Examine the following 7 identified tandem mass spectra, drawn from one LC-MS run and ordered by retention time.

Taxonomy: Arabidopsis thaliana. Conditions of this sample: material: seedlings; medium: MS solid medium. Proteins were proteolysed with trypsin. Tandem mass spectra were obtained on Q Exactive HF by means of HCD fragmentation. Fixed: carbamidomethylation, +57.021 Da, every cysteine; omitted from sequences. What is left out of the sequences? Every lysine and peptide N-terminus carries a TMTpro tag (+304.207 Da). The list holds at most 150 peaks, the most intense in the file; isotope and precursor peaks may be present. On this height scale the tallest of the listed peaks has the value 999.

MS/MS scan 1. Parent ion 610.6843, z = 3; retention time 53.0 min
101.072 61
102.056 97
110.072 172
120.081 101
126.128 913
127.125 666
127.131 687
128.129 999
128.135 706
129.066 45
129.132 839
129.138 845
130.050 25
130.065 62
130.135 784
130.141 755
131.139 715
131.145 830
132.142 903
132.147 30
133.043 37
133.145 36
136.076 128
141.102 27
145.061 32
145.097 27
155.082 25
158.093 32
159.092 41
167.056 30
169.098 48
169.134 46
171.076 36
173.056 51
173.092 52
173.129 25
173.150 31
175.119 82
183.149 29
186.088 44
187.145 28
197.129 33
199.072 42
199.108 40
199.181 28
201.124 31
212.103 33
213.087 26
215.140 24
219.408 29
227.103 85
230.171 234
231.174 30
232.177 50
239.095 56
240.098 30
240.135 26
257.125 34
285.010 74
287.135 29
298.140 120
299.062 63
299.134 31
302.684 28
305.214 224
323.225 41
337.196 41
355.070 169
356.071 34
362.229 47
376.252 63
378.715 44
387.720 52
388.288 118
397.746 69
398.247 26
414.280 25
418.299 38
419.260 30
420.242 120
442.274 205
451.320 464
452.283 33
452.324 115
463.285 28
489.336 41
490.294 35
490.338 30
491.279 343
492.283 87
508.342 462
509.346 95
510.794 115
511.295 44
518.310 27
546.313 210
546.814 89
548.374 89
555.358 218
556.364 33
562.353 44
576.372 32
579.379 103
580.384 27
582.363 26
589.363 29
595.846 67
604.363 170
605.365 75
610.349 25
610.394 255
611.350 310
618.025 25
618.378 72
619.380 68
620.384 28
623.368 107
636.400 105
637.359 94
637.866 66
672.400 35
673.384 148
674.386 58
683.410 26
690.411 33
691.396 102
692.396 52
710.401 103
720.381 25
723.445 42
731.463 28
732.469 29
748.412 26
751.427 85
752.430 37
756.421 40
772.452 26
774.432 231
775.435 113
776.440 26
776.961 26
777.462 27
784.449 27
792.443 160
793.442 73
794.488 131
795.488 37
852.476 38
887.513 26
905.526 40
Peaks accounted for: y1 451.32, y2 508.34, y3 579.38, y4 636.40, y5 751.43, y6 852.48, b1 420.24, b2 491.28, b3 604.36, b4 691.40, b5 792.44, b6 905.53, y3-NH3 562.35, b4-H2O 673.38, b5-H2O 774.43, b6-H2O 887.51, a2 463.29, a3 576.37, internal GAG 186.09, cleaved tag 305.21, reporter 126.13, reporter 127.13, reporter 127.13, reporter 128.13, reporter 128.14, reporter 129.13, reporter 129.14, reporter 130.14, reporter 130.14, reporter 131.14, reporter 131.15, reporter 132.14, reporter 132.15, reporter 133.15, y1 isotope 452.32, b2 isotope 492.28, y2 isotope 509.35, y3 isotope 580.38, b3 isotope 605.37, b4-H2O isotope 674.39, b4 isotope 692.40, y5 isotope 752.43, b5-H2O isotope 775.44, b5-H2O 2nd isotope 776.44, b5 isotope 793.44
Proposed peptides:
1. DAISTLATN[Deamidated]GAGK selected as M+2	90%
PTMs: deamidation on N9
Calculated monoisotopic mass: 1827.0235 Da

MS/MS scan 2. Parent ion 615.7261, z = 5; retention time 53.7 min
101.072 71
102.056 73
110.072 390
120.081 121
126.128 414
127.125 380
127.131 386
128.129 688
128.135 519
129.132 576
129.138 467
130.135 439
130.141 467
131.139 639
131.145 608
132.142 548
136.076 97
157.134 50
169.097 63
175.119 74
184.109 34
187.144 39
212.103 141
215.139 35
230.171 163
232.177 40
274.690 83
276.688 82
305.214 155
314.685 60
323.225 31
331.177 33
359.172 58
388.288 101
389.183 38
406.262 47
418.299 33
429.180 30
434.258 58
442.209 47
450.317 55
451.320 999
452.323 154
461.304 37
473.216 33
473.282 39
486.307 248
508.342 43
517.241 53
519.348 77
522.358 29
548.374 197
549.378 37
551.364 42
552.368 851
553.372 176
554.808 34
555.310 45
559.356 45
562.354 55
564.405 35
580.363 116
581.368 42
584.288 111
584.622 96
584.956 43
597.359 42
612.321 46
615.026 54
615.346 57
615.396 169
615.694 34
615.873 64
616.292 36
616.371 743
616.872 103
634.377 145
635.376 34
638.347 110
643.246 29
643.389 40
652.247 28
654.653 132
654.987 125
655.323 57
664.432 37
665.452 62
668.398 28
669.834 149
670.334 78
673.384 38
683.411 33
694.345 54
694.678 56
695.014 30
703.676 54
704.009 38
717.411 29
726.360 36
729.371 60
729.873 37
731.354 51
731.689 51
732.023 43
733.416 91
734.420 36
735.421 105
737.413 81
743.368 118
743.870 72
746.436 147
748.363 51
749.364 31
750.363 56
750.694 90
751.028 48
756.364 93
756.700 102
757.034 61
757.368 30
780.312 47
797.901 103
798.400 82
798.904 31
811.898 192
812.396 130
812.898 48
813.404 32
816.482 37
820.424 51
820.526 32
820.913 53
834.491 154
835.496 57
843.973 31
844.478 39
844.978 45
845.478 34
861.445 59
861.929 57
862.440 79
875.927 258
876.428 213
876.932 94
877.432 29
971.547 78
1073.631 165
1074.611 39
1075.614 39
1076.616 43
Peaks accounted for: y1 451.32, y2 552.37, y2²⁺ 276.69, y3 665.45, b1 406.26, b2 519.35, b3 634.38, b4 735.42, b5 834.49, b6 971.55, b7²⁺ 554.81, b8²⁺ 612.32, b9²⁺ 669.83, b10²⁺ 743.37, b11²⁺ 811.90, b12²⁺ 875.93, b12³⁺ 584.29, b14³⁺ 654.65, b15³⁺ 703.68, b17³⁺ 756.36, b4-H2O 717.41, b5-H2O 816.48, internal PN-CO 184.11, internal IT-CO 187.14, internal PN 212.10, internal IT 215.14, internal PNF 359.17, internal PNFTG 517.24, imm. Q 101.07, imm. H 110.07, imm. F 120.08, cleaved tag 305.21, reporter 126.13, reporter 127.13, reporter 127.13, reporter 128.13, reporter 128.14, reporter 129.13, reporter 129.14, reporter 130.14, reporter 130.14, reporter 131.14, reporter 131.15, reporter 132.14, y1 isotope 452.32, y2 isotope 553.37, b7²⁺ isotope 555.31, b12³⁺ isotope 584.62, b12³⁺ 2nd isotope 584.96, b3 isotope 635.38, b14³⁺ isotope 654.99, b14³⁺ 2nd isotope 655.32, b9²⁺ isotope 670.33, b15³⁺ isotope 704.01, b10²⁺ isotope 743.87, b17³⁺ isotope 756.70, b17³⁺ 2nd isotope 757.03, b17³⁺ 3rd isotope 757.37, b11²⁺ isotope 812.40, b11²⁺ 2nd isotope 812.90, b11²⁺ 3rd isotope 813.40, b5 isotope 835.50, b12²⁺ isotope 876.43, b12²⁺ 2nd isotope 876.93, b12²⁺ 3rd isotope 877.43
Proposed peptides:
1. TLDTVHHDDFHQPNFTGAAITK selected as M+1	95%
2. TLDTVHHDDFHQPN[Deamidated]FTGAAITK	5%
A deamidated peptide is hard to tell from a heavier isotope of the unmodified one.
PTMs: only the fixed ones
Calculated monoisotopic mass: 3072.5914 Da
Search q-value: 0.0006

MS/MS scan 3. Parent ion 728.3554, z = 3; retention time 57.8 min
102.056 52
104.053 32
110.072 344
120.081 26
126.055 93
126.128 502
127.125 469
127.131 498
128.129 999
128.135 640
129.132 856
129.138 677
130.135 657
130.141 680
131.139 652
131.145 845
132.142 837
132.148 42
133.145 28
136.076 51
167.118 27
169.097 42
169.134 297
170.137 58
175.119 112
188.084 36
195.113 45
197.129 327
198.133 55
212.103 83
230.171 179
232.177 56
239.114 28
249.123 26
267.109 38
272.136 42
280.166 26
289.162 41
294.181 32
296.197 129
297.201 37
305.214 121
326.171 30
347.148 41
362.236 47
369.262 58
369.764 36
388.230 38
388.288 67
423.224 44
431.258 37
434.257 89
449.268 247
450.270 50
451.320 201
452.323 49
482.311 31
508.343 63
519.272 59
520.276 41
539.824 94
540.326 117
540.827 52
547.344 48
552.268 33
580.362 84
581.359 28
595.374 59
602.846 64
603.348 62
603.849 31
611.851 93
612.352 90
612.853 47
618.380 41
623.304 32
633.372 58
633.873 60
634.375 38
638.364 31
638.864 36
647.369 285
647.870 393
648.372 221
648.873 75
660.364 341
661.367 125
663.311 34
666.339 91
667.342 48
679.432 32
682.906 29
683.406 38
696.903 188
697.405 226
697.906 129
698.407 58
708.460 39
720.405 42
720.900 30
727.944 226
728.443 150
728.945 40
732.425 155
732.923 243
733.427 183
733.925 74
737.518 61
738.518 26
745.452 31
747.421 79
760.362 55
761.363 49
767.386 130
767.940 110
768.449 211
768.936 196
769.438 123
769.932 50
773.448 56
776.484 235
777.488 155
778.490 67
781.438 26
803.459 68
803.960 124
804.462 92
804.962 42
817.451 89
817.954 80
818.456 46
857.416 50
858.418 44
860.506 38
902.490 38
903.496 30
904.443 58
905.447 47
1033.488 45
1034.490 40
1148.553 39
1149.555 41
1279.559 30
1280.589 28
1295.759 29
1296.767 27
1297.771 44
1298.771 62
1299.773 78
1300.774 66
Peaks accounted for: y1 175.12, y2 289.16, y3 388.23, y4 519.27, y5 666.34, y6 767.39, y7 904.44, y8 1033.49, y10 1279.56, b1 362.24, b2 449.27, b4 660.36, b5 773.45, b6 902.49, b8 1148.55, y2-NH3 272.14, b2-H2O 431.26, a5 745.45, imm. E 102.06, imm. M 104.05, imm. H 110.07, imm. F 120.08, cleaved tag 305.21, reporter 126.13, reporter 127.13, reporter 127.13, reporter 128.13, reporter 128.14, reporter 129.13, reporter 129.14, reporter 130.14, reporter 130.14, reporter 131.14, reporter 131.15, reporter 132.14, reporter 132.15, reporter 133.15, b2 isotope 450.27, y4 isotope 520.28, b4 isotope 661.37, y5 isotope 667.34, b6 isotope 903.50, y7 isotope 905.45, y8 isotope 1034.49, b8 isotope 1149.56
Proposed peptides:
1. GSPNIEMDEHTFMVNR selected as M+2	99%
PTMs: only the fixed ones
Calculated monoisotopic mass: 2180.0315 Da
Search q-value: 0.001

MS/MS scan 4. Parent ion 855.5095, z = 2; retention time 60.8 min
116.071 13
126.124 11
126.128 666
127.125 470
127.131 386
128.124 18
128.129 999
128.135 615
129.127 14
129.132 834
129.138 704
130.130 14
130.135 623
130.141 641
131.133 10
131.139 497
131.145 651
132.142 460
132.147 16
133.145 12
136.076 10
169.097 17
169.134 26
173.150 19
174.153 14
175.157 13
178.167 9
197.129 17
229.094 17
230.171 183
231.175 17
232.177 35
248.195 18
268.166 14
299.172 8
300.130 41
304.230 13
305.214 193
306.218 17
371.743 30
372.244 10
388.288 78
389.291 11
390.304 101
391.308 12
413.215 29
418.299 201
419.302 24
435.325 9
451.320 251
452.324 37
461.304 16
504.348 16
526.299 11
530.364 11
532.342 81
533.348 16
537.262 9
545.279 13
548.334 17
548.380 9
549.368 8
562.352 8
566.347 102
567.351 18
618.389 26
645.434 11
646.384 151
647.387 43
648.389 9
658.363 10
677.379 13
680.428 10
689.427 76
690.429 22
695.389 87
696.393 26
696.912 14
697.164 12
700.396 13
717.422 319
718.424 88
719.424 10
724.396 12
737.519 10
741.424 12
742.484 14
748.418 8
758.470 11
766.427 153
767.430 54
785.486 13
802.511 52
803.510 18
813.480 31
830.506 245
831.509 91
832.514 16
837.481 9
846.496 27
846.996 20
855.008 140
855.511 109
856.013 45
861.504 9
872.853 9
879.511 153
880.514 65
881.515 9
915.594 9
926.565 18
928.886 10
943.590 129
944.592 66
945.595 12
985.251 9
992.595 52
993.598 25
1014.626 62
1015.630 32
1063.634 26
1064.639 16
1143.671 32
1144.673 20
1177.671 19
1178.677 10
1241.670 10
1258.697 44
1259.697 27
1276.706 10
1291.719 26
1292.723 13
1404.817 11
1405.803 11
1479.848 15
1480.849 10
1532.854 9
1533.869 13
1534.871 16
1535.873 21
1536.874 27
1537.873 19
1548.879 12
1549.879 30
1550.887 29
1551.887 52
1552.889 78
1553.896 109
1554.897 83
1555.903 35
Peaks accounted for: y1 451.32, y2 566.35, y3 695.39, y4 766.43, y5 879.51, y6 992.60, y7 1063.63, y8 1177.67, y9 1291.72, b1 418.30, b2 532.34, b3 646.38, b4 717.42, b5 830.51, b6 943.59, b7 1014.63, b8 1143.67, b9 1258.70, y2-H2O 548.33, y3-H2O 677.38, y4-H2O 748.42, y5-H2O 861.50, b4-NH3 700.40, b5-NH3 813.48, b6-NH3 926.57, b9-NH3 1241.67, a1 390.30, a2 504.35, a3 618.39, a4 689.43, a5 802.51, a6 915.59, precursor-NH3²⁺ 846.50, precursor²⁺ 855.01, internal NN 229.09, internal NAI 299.17, internal NNA 300.13, internal NNAI 413.22, cleaved tag 305.21, reporter 126.12, reporter 126.13, reporter 127.13, reporter 127.13, reporter 128.12, reporter 128.13, reporter 128.14, reporter 129.13, reporter 129.13, reporter 129.14, reporter 130.13, reporter 130.14, reporter 130.14, reporter 131.13, reporter 131.14, reporter 131.15, reporter 132.14, reporter 132.15, reporter 133.15, cleaved tag isotope 306.22, a1 isotope 391.31, b1 isotope 419.30, y1 isotope 452.32, b2 isotope 533.35, y2 isotope 567.35, b3 isotope 647.39, b3 2nd isotope 648.39, a4 isotope 690.43, y3 isotope 696.39, b4 isotope 718.42, b4 2nd isotope 719.42, y4 isotope 767.43, a5 isotope 803.51, b5 isotope 831.51, b5 2nd isotope 832.51, precursor-NH3²⁺ isotope 847.00, precursor²⁺ isotope 855.51, precursor²⁺ 2nd isotope 856.01, y5 isotope 880.51, y5 2nd isotope 881.52, b6 isotope 944.59, b6 2nd isotope 945.60, y6 isotope 993.60, b7 isotope 1015.63, y7 isotope 1064.64, b8 isotope 1144.67, y8 isotope 1178.68, b9 isotope 1259.70, y9 isotope 1292.72
Proposed peptides:
1. LNNAILAEDK selected as M+1	99%
PTMs: only the fixed ones
Calculated monoisotopic mass: 1708.0016 Da
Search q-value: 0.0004

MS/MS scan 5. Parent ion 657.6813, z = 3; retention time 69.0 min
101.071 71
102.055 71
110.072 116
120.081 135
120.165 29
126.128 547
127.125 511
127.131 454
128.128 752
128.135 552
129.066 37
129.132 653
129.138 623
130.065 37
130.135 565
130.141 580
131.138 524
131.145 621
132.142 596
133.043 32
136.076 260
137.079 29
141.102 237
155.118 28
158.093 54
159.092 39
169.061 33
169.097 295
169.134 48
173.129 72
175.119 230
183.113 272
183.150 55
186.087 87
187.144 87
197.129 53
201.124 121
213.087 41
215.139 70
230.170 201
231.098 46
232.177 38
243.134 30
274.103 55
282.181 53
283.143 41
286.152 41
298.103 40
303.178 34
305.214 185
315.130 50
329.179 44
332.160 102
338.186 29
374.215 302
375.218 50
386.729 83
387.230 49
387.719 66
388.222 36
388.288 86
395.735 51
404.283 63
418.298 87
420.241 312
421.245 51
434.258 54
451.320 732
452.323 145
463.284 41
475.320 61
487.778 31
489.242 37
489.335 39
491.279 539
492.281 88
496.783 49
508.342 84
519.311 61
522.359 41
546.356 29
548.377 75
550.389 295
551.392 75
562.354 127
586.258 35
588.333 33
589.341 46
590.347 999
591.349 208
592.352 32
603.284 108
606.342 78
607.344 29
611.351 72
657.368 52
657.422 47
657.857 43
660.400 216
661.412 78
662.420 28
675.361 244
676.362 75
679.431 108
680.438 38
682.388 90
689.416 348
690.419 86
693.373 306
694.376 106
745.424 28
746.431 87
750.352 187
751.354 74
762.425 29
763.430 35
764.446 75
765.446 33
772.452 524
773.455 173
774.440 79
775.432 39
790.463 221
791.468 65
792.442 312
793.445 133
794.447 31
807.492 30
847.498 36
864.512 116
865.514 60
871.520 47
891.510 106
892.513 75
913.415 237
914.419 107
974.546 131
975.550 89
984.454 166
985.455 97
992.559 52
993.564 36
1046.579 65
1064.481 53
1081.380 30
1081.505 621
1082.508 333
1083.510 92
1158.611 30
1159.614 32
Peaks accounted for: y1 175.12, y2 303.18, y3 374.22, y4 489.24, y5 603.28, y6 750.35, y7 913.42, y8 984.45, y9 1081.51, b1 420.24, b2 491.28, b3 590.35, b4 689.42, b5 790.46, y1-NH3 158.09, y2-NH3 286.15, y5-NH3 586.26, y9-NH3 1064.48, b5-H2O 772.45, b6-H2O 871.52, a2 463.28, a3 562.35, internal PA-CO 141.10, internal PA 169.10, internal VP-CO 169.13, internal VT-CO 173.13, internal VT-H2O 183.11, internal VP 197.13, internal VT 201.12, internal DAQ 315.13, internal PAY 332.16, imm. Q 101.07, imm. F 120.08, imm. Y 136.08, cleaved tag 305.21, reporter 126.13, reporter 127.13, reporter 127.13, reporter 128.13, reporter 128.14, reporter 129.13, reporter 129.14, reporter 130.14, reporter 130.14, reporter 131.14, reporter 131.15, reporter 132.14, imm. Y isotope 137.08, y3 isotope 375.22, b1 isotope 421.25, b2 isotope 492.28, b3 isotope 591.35, b3 2nd isotope 592.35, b4 isotope 690.42, y6 isotope 751.35, b5-H2O isotope 773.46, b5 isotope 791.47, y7 isotope 914.42, y8 isotope 985.46, y9 isotope 1082.51, y9 2nd isotope 1083.51
Proposed peptides:
1. DAVVTVPAYFNDAQR selected as M+1	99%
PTMs: only the fixed ones
Calculated monoisotopic mass: 1969.0230 Da
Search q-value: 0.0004

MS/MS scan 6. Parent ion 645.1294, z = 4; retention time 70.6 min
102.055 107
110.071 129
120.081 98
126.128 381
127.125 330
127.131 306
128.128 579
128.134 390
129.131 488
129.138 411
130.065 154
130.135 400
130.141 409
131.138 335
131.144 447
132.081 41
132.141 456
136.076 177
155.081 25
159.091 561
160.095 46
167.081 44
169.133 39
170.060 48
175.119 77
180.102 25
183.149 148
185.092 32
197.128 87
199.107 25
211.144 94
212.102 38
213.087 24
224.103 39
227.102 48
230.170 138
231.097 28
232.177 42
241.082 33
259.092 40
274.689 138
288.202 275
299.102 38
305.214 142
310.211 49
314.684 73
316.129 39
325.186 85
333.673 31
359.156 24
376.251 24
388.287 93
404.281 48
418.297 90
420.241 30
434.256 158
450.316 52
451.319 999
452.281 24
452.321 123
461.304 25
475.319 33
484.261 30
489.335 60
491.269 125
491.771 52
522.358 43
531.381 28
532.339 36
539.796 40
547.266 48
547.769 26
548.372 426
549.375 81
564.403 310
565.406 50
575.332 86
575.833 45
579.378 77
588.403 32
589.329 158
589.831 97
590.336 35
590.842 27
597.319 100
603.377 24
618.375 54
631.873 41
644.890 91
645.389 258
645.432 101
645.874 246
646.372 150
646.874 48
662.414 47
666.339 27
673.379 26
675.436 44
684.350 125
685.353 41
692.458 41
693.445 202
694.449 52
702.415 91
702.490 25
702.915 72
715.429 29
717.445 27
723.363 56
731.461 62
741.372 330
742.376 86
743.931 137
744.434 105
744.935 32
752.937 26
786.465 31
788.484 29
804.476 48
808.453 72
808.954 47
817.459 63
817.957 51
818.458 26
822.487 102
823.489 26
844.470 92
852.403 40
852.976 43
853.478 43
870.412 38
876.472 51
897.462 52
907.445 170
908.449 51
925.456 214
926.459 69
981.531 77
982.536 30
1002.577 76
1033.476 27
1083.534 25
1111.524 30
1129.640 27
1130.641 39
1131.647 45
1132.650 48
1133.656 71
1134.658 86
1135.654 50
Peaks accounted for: y1 451.32, y2 548.37, y2²⁺ 274.69, y3 662.41, b1 418.30, b2 489.34, b4 715.43, b5 844.47, b6 981.53, b6²⁺ 491.27, b7²⁺ 539.80, b8²⁺ 589.33, b10²⁺ 702.42, b11²⁺ 752.94, b12²⁺ 817.46, b13²⁺ 852.98, b11-H2O²⁺ 743.93, b12-H2O²⁺ 808.45, internal PVL 310.21, internal PLN 325.19, imm. E 102.06, imm. H 110.07, cleaved tag 305.21, reporter 126.13, reporter 127.13, reporter 127.13, reporter 128.13, reporter 128.13, reporter 129.13, reporter 129.14, reporter 130.14, reporter 130.14, reporter 131.14, reporter 131.14, reporter 132.14, y1 isotope 452.32, b6²⁺ isotope 491.77, y2 isotope 549.38, b8²⁺ isotope 589.83, b8²⁺ 2nd isotope 590.34, b8²⁺ 3rd isotope 590.84, b10²⁺ isotope 702.92, b11-H2O²⁺ isotope 744.43, b11-H2O²⁺ 2nd isotope 744.94, b12-H2O²⁺ isotope 808.95, b12²⁺ isotope 817.96, b12²⁺ 2nd isotope 818.46, b13²⁺ isotope 853.48, b6 isotope 982.54
Proposed peptides:
1. IAPEEHPVLLTEAPLNPK selected as M+1	99%
PTMs: only the fixed ones
Calculated monoisotopic mass: 2575.4871 Da
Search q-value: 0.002

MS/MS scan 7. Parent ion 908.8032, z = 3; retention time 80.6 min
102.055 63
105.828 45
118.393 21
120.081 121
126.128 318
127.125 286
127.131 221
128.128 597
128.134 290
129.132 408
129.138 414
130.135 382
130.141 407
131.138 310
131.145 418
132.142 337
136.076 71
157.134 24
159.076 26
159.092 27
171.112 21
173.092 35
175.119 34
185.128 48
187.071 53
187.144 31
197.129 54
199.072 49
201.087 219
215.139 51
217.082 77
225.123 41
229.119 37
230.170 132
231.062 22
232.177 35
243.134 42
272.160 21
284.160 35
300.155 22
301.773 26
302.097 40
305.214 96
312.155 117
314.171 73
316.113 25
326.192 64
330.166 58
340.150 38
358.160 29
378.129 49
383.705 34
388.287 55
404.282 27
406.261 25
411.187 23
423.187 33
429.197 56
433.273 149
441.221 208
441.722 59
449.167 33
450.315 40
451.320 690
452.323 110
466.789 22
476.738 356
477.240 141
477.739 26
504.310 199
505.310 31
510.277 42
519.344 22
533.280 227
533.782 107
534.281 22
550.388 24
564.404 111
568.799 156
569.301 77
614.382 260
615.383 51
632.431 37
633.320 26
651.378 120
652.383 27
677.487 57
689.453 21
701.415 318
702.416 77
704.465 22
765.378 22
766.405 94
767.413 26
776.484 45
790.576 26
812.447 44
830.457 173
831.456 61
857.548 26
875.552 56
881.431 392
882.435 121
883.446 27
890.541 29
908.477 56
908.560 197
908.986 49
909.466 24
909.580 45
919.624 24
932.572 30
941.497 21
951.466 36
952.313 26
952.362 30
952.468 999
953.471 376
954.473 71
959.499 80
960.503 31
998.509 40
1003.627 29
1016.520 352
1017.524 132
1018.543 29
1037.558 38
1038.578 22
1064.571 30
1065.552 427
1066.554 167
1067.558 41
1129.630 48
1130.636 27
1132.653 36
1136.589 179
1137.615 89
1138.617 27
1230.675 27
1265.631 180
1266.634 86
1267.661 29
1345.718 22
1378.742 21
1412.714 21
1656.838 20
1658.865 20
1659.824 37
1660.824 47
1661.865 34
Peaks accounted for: y1 451.32, y2 614.38, y3 701.42, y4 830.46, y5 959.50, y6 1016.52, b1 433.27, b2 504.31, b3 651.38, b4 766.41, b5 881.43, b6 952.47, b7 1065.55, b8 1136.59, b9 1265.63, y4-H2O 812.45, y5-H2O 941.50, y6-H2O 998.51, a7 1037.56, internal AI-CO 157.13, internal DA-CO 159.08, internal LG 171.11, internal AE-CO 173.09, internal AI 185.13, internal DA 187.07, internal TL-CO 187.14, internal TL-H2O 197.13, internal DT-H2O 199.07, internal AE 201.09, internal TL 215.14, internal DT 217.08, internal EL-H2O 225.12, internal LD 229.12, internal DD 231.06, internal EL 243.13, internal TLG 272.16, internal DAI 300.16, internal DDA 302.10, internal LDT-H2O 312.16, internal IAE 314.17, internal GEE 316.11, internal LDT 330.17, internal ELD-H2O 340.15, internal ELD 358.16, internal FDD 378.13, internal AELD 429.20, internal AFDD 449.17, imm. E 102.06, imm. F 120.08, imm. Y 136.08, cleaved tag 305.21, reporter 126.13, reporter 127.13, reporter 127.13, reporter 128.13, reporter 128.13, reporter 129.13, reporter 129.14, reporter 130.14, reporter 130.14, reporter 131.14, reporter 131.15, reporter 132.14, y1 isotope 452.32, b2 isotope 505.31, y2 isotope 615.38, b3 isotope 652.38, y3 isotope 702.42, b4 isotope 767.41, y4 isotope 831.46, b5 isotope 882.44, b5 2nd isotope 883.45, b6 isotope 953.47, b6 2nd isotope 954.47, y5 isotope 960.50, y6 isotope 1017.52, b7 isotope 1066.55, b7 2nd isotope 1067.56, b9 isotope 1266.63
Proposed peptides:
1. QAFDDAIAELDTLGEESYK selected as M+1	99%
PTMs: only the fixed ones
Calculated monoisotopic mass: 2722.3835 Da
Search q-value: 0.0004